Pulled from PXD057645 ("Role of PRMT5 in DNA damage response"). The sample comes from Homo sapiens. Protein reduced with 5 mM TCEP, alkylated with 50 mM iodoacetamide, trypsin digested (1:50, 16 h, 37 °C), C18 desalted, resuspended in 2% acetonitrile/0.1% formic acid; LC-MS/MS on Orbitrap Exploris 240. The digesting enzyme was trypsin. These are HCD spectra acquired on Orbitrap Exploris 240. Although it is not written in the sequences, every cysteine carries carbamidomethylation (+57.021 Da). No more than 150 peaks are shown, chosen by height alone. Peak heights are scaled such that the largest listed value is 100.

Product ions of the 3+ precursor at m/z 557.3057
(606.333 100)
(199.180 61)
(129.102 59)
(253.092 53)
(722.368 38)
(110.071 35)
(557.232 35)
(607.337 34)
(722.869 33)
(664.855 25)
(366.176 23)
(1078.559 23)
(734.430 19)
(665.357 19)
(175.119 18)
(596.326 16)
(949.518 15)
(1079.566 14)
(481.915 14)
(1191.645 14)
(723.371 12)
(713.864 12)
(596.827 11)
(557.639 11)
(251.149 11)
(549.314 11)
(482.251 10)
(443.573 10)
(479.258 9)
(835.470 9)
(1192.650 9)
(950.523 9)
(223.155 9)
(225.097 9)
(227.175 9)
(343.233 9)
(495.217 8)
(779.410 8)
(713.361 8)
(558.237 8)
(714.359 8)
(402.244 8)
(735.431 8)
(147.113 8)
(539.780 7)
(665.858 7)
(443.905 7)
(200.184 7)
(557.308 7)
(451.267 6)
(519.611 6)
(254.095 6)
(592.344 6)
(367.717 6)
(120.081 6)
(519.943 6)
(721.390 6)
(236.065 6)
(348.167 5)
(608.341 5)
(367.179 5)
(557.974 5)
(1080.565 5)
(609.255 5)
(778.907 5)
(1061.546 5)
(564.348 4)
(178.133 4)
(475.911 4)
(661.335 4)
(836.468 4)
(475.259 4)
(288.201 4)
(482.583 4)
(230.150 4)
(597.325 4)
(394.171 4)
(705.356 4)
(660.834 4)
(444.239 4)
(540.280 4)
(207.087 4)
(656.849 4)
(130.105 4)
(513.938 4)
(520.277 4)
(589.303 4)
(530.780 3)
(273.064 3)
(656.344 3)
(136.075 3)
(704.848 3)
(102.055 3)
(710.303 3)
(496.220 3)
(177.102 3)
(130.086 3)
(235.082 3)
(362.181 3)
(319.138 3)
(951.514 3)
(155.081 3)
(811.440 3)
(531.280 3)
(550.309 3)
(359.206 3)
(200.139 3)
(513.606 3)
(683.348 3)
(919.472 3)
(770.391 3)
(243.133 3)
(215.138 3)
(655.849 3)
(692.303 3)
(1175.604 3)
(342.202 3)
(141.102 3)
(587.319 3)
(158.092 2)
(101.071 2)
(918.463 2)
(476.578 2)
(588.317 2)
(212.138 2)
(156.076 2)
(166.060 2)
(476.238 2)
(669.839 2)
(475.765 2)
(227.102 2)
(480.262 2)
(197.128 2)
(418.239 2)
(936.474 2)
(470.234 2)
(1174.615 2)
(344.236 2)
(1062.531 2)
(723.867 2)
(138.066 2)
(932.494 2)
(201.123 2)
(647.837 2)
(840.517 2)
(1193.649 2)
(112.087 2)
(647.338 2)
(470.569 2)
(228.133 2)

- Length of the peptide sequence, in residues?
  It contains 14 residues.

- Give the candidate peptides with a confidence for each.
  LIDHLENTKGFNLR
Posterior probability: 0.99

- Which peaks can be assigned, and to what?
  {"102.055": "immonium E", "110.071": "immonium H", "112.087": "immonium R-NH3", "120.081": "immonium F", "158.092": "y1-NH3", "175.119": "y1", "199.180": "a2", "200.139": "int(NL-CO)", "200.184": "a2 isotope", "212.138": "int(TK-H2O)", "215.138": "int(LE-CO)", "223.155": "int(HL-CO)", "225.097": "int(DH-CO)", "227.175": "b2", "228.133": "int(NL)", "230.150": "int(TK)", "243.133": "int(LE)", "251.149": "int(HL)", "253.092": "int(DH)", "254.095": "int(DH) isotope", "288.201": "y2", "319.138": "int(GFN)", "342.202": "b3", "359.206": "y6-NH3^2", "366.176": "int(IDH)", "367.179": "int(IDH) isotope", "367.717": "y6^2", "402.244": "y3", "418.239": "y7^2", "443.573": "y11^3", "443.905": "y11^3 isotope", "444.239": "y11^3 2nd isotope", "451.267": "a4", "475.259": "y8^2", "475.765": "y8^2 isotope", "479.258": "b4", "480.262": "b4 isotope", "481.915": "y12^3", "482.251": "y12^3 isotope", "482.583": "y12^3 2nd isotope", "495.217": "int(DHLE)", "496.220": "int(DHLE) isotope", "519.611": "y13^3", "519.943": "y13^3 isotope", "520.277": "y13^3 2nd isotope", "530.780": "y9-H2O^2", "531.280": "y9-H2O^2 isotope", "539.780": "y9^2", "540.280": "y9^2 isotope", "549.314": "y4", "564.348": "a5", "587.319": "y10-H2O^2", "589.303": "y5-NH3", "592.344": "b5", "596.326": "y10^2", "596.827": "y10^2 isotope", "597.325": "y10^2 2nd isotope", "606.333": "y5", "607.337": "y5 isotope", "608.341": "y5 2nd isotope", "655.849": "y11-H2O^2", "656.344": "y11-NH3^2", "656.849": "y11-NH3^2 isotope", "664.855": "y11^2", "665.357": "y11^2 isotope", "665.858": "y11^2 2nd isotope", "683.348": "b12-NH3^2", "713.361": "y12-H2O^2", "713.864": "y12-H2O^2 isotope", "714.359": "y12-H2O^2 2nd isotope", "721.390": "b6", "722.368": "y12^2", "722.869": "y12^2 isotope", "723.371": "y12^2 2nd isotope", "723.867": "y12^2 3rd isotope", "734.430": "y6", "735.431": "y6 isotope", "770.391": "y13-NH3^2", "778.907": "y13^2", "779.410": "y13^2 isotope", "835.470": "y7", "836.468": "y7 isotope", "918.463": "b8-H2O", "919.472": "b8-H2O isotope", "932.494": "y8-NH3", "936.474": "b8", "949.518": "y8", "950.523": "y8 isotope", "1078.559": "y9", "1079.566": "y9 isotope", "1080.565": "y9 2nd isotope", "1174.615": "y10-NH3", "1191.645": "y10", "1192.650": "y10 isotope", "1193.649": "y10 2nd isotope"}